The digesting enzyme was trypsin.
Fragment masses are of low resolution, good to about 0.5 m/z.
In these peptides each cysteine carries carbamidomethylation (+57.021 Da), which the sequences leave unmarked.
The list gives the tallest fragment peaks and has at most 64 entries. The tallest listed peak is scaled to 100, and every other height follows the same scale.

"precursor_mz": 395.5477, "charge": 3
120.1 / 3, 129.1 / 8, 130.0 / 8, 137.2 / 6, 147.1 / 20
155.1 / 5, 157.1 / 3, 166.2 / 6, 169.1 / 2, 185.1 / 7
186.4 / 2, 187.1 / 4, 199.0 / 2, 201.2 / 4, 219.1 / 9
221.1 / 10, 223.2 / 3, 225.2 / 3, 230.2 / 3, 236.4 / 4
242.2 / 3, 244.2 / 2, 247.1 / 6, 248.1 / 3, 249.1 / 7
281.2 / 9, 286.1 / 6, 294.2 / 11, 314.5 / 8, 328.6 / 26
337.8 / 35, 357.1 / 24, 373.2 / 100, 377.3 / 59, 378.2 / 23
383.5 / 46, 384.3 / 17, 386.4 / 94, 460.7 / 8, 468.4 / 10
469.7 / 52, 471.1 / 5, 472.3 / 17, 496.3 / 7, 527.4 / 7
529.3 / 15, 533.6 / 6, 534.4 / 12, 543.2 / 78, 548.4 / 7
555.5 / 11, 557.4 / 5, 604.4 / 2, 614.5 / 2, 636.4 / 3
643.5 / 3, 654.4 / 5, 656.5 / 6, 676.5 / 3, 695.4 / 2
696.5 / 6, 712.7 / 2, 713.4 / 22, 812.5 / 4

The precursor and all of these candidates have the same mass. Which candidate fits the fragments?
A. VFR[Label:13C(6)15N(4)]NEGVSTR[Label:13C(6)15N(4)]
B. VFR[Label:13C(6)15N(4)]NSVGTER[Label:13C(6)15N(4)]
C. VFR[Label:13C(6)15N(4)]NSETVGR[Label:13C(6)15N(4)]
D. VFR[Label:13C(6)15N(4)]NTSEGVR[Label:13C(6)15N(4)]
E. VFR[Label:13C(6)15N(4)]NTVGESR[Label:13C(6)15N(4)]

The answer is VFR[Label:13C(6)15N(4)]NEGVSTR[Label:13C(6)15N(4)], option A.

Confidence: confident, 99%
Interpreted peaks:
y(1): 185.1
y(2): 286.1
y(3): 373.2
y(4): 472.3
y(5): 529.3
y(7)++: 386.4
y(8)++: 469.7
y(9)++: 543.2
b(2): 247.1
b(4): 527.4
b(5): 656.5
b(5)++: 328.6
b(6): 713.4
b(6)++: 357.1
b(7): 812.5
y(8)-H2O++: 460.7
y(9)-H2O++: 534.4
a(2): 219.1
F immonium: 120.1